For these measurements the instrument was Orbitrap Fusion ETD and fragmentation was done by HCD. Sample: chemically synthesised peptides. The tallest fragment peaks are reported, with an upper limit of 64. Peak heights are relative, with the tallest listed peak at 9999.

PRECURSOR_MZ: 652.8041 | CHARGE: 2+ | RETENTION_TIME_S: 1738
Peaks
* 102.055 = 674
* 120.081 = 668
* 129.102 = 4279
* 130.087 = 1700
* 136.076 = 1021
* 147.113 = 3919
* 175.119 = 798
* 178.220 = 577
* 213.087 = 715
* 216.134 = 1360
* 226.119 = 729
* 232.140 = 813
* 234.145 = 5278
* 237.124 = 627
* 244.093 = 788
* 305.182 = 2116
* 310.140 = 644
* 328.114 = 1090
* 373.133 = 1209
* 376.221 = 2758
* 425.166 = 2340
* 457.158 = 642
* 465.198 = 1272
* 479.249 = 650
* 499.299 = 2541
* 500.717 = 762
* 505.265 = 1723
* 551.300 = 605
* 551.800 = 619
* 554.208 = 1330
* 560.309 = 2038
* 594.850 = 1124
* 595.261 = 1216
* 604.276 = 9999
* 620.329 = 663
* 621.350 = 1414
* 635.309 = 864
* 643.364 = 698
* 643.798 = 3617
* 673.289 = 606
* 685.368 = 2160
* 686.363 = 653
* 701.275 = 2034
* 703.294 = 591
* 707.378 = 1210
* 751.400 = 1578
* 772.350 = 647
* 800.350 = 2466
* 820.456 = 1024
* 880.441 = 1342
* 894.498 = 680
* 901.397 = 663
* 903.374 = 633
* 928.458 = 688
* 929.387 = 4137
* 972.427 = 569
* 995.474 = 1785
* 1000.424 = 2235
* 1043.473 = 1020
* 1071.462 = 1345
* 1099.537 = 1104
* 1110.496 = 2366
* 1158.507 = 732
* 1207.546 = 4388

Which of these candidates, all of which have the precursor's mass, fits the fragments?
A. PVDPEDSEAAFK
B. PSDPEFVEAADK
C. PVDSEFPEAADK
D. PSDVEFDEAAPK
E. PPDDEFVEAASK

PPDDEFVEAASK, choice E.

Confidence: secure
Fragment ions:
102.055 immonium E
120.081 immonium F
129.102 y1-H2O
130.087 y1-NH3
147.113 y1
213.087 int(PD)
216.134 y2-H2O
234.145 y2
305.182 y3
310.140 b3
328.114 int(PDD)
376.221 y4
425.166 b4
457.158 int(PDDE)
505.265 y5
554.208 b5
604.276 y11++
643.798 prec-H2O++
673.289 a6
701.275 b6
703.294 int(PDDEFV)
751.400 y7
772.350 a7
800.350 b7
880.441 y8
901.397 a8
929.387 b8
972.427 a9
995.474 y9
1000.424 b9
1043.473 a10
1071.462 b10
1110.496 y10
1158.507 b11
1207.546 y11